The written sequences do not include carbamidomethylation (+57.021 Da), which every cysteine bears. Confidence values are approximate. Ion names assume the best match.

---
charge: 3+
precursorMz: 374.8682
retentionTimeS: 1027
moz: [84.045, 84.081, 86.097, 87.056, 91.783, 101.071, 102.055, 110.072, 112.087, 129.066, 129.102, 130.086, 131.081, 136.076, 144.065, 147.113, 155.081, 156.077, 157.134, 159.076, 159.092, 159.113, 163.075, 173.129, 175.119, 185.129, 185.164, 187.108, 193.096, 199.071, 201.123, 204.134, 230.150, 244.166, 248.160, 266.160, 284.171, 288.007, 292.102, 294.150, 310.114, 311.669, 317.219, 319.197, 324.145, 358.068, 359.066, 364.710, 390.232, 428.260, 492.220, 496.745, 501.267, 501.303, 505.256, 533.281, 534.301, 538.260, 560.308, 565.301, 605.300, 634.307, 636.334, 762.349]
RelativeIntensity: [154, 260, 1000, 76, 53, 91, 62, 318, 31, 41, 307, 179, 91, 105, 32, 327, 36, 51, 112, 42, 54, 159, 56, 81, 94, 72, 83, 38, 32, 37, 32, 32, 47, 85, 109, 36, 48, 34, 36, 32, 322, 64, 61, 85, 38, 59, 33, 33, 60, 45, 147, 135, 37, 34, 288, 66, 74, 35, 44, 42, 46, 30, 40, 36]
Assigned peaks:
147.113  y1 +K
248.160  y2 +T
319.197  y3 +A
390.232  y4 +A
505.256  y9++
605.300  b5
129.102  y1-H2O
130.086  y1-NH3
230.150  y2-H2O
187.108  y4-NH3++
501.267  y5-NH3
496.745  y9-NH3++
294.150  b5-H2O++
492.220  int(GRYD)
84.045  immonium Q-NH3
84.081  immonium K-NH3
86.097  immonium L/I
101.071  immonium Q
112.087  immonium R-NH3
136.076  immonium Y
Interpretation: LGRYDQAATK (confidence 99%)
Calculated mass: 1121.5829 Da
Precursor error: -0.1 ppm
Cleavages seen: 6 of 9
Species: Mus musculus

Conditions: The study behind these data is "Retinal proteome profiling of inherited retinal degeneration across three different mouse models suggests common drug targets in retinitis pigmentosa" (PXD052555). The analysed material came from Mus musculus. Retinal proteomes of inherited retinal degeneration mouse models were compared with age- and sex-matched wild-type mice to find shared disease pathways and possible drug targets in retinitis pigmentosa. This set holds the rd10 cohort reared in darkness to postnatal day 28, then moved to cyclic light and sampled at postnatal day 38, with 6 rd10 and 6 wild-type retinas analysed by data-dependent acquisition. Recorded for this sample: material: retina; genotype: wild type; health: healthy; time: postnatal day 38; setting: dark rearing to postnatal day 28, then cyclic light rearing for 9 days; sex: female. Enzymatic digestion was performed using trypsin. For these measurements the instrument was Q Exactive and fragmentation was done by HCD.